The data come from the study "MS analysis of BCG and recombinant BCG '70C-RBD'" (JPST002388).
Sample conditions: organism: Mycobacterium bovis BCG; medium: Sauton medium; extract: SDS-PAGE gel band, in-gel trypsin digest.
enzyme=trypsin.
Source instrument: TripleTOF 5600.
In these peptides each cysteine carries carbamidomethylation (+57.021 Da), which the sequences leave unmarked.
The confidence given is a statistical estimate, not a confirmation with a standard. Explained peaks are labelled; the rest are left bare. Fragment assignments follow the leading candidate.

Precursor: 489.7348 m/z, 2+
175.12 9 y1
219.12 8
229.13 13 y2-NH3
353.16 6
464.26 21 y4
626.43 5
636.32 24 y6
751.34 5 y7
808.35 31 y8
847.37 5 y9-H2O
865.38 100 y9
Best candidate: IGGDGDAFAR
Estimated confidence: 0.99
Modified residues: none | Elemental formula: C41H63N13O15 | Calculated monoisotopic mass: 977.4567 Da | Precursor mass error: -1.6 ppm | Share of listed intensity explained: 92% | Backbone bonds with an ion: 6 of 9 | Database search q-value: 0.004 | Peptide ends: one end was not made by the enzyme | Order not fixed by the main ion series: G5-D6, A7-A9